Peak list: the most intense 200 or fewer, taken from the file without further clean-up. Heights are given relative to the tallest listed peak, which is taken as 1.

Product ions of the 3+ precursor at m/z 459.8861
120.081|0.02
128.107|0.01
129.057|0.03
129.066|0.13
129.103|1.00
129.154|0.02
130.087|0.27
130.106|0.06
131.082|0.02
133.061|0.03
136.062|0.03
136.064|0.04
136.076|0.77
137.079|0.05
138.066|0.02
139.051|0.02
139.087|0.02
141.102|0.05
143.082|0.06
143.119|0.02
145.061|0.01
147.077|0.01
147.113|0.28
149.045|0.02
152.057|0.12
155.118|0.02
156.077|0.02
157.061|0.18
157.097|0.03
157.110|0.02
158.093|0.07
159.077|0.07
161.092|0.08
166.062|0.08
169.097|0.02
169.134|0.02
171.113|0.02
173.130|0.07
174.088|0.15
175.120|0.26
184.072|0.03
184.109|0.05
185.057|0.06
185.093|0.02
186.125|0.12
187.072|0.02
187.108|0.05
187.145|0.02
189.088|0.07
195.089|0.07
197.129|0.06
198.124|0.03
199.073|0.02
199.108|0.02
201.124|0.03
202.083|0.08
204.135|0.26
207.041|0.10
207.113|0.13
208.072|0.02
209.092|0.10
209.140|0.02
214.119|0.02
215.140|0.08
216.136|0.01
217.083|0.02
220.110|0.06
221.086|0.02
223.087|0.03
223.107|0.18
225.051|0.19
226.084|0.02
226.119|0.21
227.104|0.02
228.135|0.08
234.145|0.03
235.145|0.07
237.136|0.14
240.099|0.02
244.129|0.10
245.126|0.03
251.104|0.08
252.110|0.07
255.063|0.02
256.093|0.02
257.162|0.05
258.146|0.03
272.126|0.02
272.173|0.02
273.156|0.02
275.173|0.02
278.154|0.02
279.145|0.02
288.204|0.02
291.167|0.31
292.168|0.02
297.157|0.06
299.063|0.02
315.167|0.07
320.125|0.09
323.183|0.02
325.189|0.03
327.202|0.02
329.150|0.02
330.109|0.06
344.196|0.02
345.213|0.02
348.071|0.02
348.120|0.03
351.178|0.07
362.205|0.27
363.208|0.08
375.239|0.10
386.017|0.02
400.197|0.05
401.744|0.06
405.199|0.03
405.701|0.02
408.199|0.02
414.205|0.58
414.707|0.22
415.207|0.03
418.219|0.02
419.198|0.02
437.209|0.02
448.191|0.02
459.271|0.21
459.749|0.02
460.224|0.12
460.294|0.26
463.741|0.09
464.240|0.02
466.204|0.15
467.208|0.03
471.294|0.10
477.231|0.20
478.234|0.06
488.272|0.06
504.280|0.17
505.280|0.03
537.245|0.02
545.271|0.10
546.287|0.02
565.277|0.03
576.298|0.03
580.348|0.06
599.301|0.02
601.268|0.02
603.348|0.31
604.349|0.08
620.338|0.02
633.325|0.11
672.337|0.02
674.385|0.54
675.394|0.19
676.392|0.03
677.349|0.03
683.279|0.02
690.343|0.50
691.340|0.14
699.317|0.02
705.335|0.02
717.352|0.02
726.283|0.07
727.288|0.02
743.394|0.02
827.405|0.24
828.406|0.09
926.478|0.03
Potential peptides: {"NSSYVHGGVDASGK": "99%"}
Modified residues: none; Elemental formula: C57H88N18O22; Monoisotopic mass: 1376.6321 Da; Precursor error: +3.2 ppm; Share of listed intensity explained: 47%; Protein match: Ras GTPase-activating protein-binding protein 2 (G3BP2, Q9UN86); Species: Homo sapiens; Stretches of unproven order: N1-S2
Fragment assignments: y1-H2O at 129.103 | y1-NH3 at 130.087 | y1-H2O iso1 at 130.106 | Imm-Y at 136.076 | Imm-Y iso1 at 137.079 | y1 at 147.113 | a2 at 174.088 | b2-H2O at 184.072 | b2-NH3 at 185.057 | y2-H2O at 186.125 | y2-NH3 at 187.108 | b2 at 202.083 | y2 at 204.135 | int(GGV) at 214.119 | int(HGG) at 252.110 | int(GVD) at 272.126 | y3-H2O at 273.156 | y3 at 291.167 | y3 iso1 at 292.168 | y4-H2O at 344.196 | int(VHGG) at 351.178 | y4 at 362.205 | y4 iso1 at 363.208 | int(YVH) at 400.197 | y9-H2O^2 at 405.199 | y9-H2O^2 iso1 at 405.701 | y9^2 at 414.205 | y9^2 iso1 at 414.707 | y9^2 iso2 at 415.207 | y10^2 at 463.741 | y10^2 iso1 at 464.240 | y5 at 477.231 | y5 iso1 at 478.234 | y11^2 at 545.271 | y6 at 576.298 | y7 at 633.325 | y8-H2O at 672.337 | y8 at 690.343 | y8 iso1 at 691.340 | y9 at 827.405 | y9 iso1 at 828.406 | y10 at 926.478

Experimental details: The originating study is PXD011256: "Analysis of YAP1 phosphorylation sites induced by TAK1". The sample material stems from Homo sapiens. Recorded for this sample: strain: HEK293T; material: cells; genotype: Flag-YAP with HA-TAK1 kinase-dead overexpression; extract: anti-Flag immunoprecipitate (YAP). Cleaved with trypsin. Instrument: LTQ Orbitrap Elite; fragmentation: HCD.